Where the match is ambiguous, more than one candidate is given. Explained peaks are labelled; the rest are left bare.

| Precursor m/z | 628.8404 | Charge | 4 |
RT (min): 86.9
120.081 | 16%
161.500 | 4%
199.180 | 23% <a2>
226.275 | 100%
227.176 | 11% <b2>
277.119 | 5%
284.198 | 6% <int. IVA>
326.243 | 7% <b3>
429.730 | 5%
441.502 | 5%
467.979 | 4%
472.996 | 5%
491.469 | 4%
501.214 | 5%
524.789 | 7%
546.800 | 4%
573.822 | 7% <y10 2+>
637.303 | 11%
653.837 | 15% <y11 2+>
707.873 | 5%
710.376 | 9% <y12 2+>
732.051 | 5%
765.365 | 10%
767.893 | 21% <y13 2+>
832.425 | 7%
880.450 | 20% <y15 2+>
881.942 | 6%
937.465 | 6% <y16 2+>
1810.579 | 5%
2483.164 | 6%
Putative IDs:
- IIVAIENPQDIC(+57.02)VLSARPYGQR | 90%
Mods: carbamidomethylation on C12 | Elemental formula: C110H182N32O33S | Calculated mass: 2511.3268 Da | Error: +2.3 ppm | Cleavages seen: 8 of 21 | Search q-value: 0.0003 | Source protein: Small ribosomal subunit protein uS2 (CHLREDRAFT_126059, A8IB25) | Location: 59-80 | Neutral mass: 2511.332 Da

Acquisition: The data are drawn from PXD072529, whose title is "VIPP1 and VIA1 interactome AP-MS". Species in the dataset: Synechocystis sp. PCC 6803 and Chlamydomonas reinhardtii. Digitonin lysis, anti-VIPP1 (Protein A Dynabeads) or anti-FLAG M2 immunoprecipitation, SDS-PAGE, in-gel reduction, alkylation and trypsin digestion; nano-LC C18 with Orbitrap Exploris 480 FAIMS DDA or Orbitrap Astral DIA. Recorded for this sample: extract: co-immunoprecipitation eluate, in-gel trypsin digest. Digested with trypsin. The peptide ions were fragmented by HCD.